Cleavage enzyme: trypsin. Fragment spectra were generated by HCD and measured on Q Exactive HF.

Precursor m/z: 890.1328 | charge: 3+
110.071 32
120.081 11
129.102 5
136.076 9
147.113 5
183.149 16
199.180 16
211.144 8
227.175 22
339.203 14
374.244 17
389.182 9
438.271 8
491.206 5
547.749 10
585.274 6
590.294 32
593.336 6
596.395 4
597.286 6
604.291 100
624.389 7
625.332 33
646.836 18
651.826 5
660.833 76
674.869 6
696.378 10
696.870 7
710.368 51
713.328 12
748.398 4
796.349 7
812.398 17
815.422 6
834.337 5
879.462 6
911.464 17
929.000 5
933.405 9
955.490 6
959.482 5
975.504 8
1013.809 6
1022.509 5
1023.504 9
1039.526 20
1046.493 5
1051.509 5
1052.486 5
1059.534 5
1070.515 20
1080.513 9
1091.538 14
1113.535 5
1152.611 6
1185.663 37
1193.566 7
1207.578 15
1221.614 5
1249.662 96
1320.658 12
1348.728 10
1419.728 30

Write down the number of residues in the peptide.
It has 22 residues.

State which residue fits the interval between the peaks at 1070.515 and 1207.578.
That is a gap of 137.063, so it matches histidine (H) (residue mass 137.059).

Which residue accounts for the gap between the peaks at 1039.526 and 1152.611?
The spacing of 113.085 matches leucine or isoleucine (L/I), whose residue mass is 113.084.

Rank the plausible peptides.
1) ILFLHSEDDHLVPIQVVQQM[Oxidation]YK (0.99)

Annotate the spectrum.
110.071 is immonium H, 120.081 is immonium F, 129.102 is y1-H2O, 136.076 is immonium Y, 147.113 is y1, 183.149 is internal-PI-CO, 199.180 is a2, 211.144 is internal-PI, 227.175 is b2, 339.203 is internal-PIQ, 374.244 is b3, 438.271 is internal-VPIQ, 585.274 is y4, 593.336 is y10-CH4SO 2+, 596.395 is a5, 604.291 is b10 2+, 624.389 is b5, 625.332 is y10 2+, 651.826 is b11-H2O 2+, 660.833 is b11 2+, 674.869 is y11 2+, 710.368 is b12 2+, 713.328 is y5, 748.398 is y6-CH4SO, 812.398 is y6, 879.462 is b15 2+, 911.464 is y7, 929.000 is b16 2+, 955.490 is b8, 1039.526 is y8, 1059.534 is y18-CH4SO 2+, 1070.515 is b9, 1091.538 is y18 2+, 1152.611 is y9, 1185.663 is y10-CH4SO, 1207.578 is b10, 1221.614 is y20 2+, 1249.662 is y10, 1320.658 is b11, 1348.728 is y11, 1419.728 is b12

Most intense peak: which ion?
The peak at m/z 604.291 belongs to b10 2+, i.e. the first 10 residues (ILFLHSEDDH), charge 2+.

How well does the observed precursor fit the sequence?
Calculated m/z 890.1316 implies an error of +1.3 ppm.

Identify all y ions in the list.
y1, y4, y5, y6, y7, y8, y9, y10, y11, y18 and y20.

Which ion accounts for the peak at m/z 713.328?
The m/z 713.328 peak is y5, meaning the last 5 residues (QQMYK), charge 1+.